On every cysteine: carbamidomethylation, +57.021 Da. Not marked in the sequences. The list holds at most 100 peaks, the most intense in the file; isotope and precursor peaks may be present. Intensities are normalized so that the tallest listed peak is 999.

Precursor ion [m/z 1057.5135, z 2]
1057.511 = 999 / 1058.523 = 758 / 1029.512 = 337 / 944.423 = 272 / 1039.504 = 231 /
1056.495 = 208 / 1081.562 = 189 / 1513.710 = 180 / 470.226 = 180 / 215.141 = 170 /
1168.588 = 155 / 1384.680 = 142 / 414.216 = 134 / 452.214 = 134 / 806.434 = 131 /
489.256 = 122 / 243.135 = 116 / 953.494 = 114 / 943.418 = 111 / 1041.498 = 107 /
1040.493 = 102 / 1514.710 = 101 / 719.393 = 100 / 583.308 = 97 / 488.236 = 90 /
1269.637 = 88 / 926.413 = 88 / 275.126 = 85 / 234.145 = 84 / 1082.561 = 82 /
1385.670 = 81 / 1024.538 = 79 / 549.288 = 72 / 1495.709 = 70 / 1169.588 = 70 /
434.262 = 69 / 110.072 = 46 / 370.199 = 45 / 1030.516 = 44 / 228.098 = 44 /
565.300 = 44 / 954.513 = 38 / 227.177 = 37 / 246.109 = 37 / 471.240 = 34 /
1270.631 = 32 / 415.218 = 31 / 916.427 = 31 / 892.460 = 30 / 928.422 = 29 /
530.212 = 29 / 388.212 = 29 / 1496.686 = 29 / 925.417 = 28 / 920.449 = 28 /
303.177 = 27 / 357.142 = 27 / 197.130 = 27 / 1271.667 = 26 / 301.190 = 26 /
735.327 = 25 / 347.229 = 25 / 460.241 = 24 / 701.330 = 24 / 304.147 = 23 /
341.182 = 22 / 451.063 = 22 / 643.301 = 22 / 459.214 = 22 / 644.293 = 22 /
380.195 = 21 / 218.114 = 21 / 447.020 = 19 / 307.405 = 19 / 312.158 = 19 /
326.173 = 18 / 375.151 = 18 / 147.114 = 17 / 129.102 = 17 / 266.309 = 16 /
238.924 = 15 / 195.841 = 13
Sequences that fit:
- EISGTIEDTSGAFSGLDSLSK 99%
PTMs: none
Chemical formula: C89H144N22O37
Monoisotopic mass: 2113.0063 Da
Error: +2.9 ppm
Cleavages seen: 16 of 20
Protein match: Leucine-rich repeats and immunoglobulin-like domains protein 1 (LRIG1, Q96JA1)
Position in protein: 366-386
Taxon: Homo sapiens
Observed mass: 2113.012 Da
Peaks accounted for: y1-H2O 129.102, y1 147.114, a2 215.141, int SGT-H2O 228.098, y2 234.145, b2 243.135, int SGT 246.109, b3-H2O 312.158, y3 347.229, y4 434.262, a5 460.241, b5-H2O 470.226, b5 488.236, y5 549.288, b6-H2O 583.308, y7 719.393, y8 806.434, b9-H2O 928.422, y9 953.494, y10 1024.538, precursor++ 1057.511, y11 1081.562, y11 isotope 1082.561, y12 1168.588, y12 isotope 1169.588, y13 1269.637, y13 isotope 1270.631, y14 1384.680, y15-H2O 1495.709, y15-NH3 1496.686, y15 1513.710, y15 isotope 1514.710

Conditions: This one is from Homo sapiens. For these spectra the fragmentation method was HCD.